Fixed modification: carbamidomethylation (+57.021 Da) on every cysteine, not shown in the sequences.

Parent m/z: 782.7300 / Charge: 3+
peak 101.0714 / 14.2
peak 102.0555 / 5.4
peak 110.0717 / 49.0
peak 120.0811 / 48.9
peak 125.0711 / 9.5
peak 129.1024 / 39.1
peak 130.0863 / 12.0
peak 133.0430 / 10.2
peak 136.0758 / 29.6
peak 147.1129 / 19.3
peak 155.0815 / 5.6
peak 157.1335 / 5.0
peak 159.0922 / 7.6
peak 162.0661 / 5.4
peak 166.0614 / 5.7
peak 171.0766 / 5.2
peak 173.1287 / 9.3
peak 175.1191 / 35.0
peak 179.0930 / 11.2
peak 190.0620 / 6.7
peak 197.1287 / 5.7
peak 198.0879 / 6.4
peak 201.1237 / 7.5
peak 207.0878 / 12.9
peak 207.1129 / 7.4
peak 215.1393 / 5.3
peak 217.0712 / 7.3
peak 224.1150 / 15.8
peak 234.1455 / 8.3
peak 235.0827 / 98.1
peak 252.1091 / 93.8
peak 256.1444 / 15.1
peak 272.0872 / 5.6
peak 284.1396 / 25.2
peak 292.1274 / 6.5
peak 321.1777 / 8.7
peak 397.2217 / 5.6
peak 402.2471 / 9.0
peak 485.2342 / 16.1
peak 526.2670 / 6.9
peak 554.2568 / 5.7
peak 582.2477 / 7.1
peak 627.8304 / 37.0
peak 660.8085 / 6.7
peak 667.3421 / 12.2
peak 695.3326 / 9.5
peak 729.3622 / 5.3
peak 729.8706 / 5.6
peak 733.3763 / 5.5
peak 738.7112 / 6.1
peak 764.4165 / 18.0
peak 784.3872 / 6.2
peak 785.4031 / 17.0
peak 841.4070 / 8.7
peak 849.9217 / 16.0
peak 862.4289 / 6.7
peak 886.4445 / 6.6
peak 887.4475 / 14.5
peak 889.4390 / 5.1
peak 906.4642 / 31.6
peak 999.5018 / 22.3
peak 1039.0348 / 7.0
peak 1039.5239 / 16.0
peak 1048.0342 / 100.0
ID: NHPWLELSDVHRETTENIR
Conf.: high
Next best: nothing close
Mods: none; Monoisotopic mass: 2345.1513 Da; Measured neutral mass: 2345.168 Da
Assigned peaks: imm E 102.0555, imm H 110.0717, imm W 159.0922, internal-LS-CO 173.1287, y1 175.1191, internal-LS 201.1237, a2 224.1150, b2-NH3 235.0827, b2 252.1091, internal-PW-CO 256.1444, internal-PW 284.1396, internal-PWL 397.2217, y3 402.2471, internal-PWLE 526.2670, y10^2+ 627.8304, y6 733.3763, y13^2+ 785.4031, y14-NH3^2+ 841.4070, y14^2+ 849.9217, y7 862.4289, y15^2+ 906.4642, y16^2+ 999.5018, y17-H2O^2+ 1039.0348, y17-NH3^2+ 1039.5239, y17^2+ 1048.0342

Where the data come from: The sample under study is from Homo sapiens. Recorded for this sample: strain: ZR-75-1; material: cultured breast cancer cells; health: breast carcinoma cell line; method: label-free LC-MS/MS, Q Exactive. Digestion protease: trypsin. The spectra were recorded with HCD fragmentation.